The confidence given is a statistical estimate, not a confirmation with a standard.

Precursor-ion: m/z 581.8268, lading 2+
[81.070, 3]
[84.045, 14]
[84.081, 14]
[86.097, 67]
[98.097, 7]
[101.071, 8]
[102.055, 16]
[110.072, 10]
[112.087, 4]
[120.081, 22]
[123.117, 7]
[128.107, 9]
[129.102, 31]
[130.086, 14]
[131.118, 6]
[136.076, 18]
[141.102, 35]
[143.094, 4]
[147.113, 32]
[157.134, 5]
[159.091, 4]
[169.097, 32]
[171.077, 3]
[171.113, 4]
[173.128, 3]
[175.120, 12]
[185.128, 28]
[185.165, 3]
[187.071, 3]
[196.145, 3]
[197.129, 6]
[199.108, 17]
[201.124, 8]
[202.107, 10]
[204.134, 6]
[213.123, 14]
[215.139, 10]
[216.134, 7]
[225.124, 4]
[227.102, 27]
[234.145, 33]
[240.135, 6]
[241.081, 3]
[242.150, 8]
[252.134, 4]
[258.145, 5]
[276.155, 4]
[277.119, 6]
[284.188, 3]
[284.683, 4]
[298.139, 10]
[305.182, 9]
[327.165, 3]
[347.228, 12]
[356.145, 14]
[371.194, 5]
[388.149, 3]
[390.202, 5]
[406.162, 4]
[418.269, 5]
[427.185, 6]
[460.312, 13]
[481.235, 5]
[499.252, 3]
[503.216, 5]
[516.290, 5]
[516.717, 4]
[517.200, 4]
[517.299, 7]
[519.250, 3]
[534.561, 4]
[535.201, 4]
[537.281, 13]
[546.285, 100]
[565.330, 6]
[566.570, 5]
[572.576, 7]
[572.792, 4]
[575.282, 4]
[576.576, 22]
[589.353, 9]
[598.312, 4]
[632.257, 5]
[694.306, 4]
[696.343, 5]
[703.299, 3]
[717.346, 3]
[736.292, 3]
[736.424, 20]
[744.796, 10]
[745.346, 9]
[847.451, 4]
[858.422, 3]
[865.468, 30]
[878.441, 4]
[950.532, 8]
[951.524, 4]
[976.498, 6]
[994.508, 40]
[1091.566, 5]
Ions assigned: {"y1": 147.11, "y2": 204.13, "y3": 305.18, "y4": 418.27, "y5": 565.33, "y10": 950.53, "b2": 213.12, "b4": 327.17, "b6": 499.25, "b7": 598.31, "y1-H2O": 129.10, "y1-NH3": 130.09, "b3-H2O": 252.13, "b6-H2O": 481.24, "a1": 98.10, "a2": 185.13, "a3": 242.15, "Imm-K-NH3": 84.08, "Imm-L/I": 86.10, "Imm-F": 120.08}
Candidate peptides:
- [Delta:H(2)C(2)]-VSGGTAVFITGK (confidence 75%)

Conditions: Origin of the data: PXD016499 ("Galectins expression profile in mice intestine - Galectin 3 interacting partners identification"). The material is from Mus musculus. Conditions of this sample: strain: C57BL/6; material: jejunum enterocytes. Digested with trypsin. Dissociation method: HCD.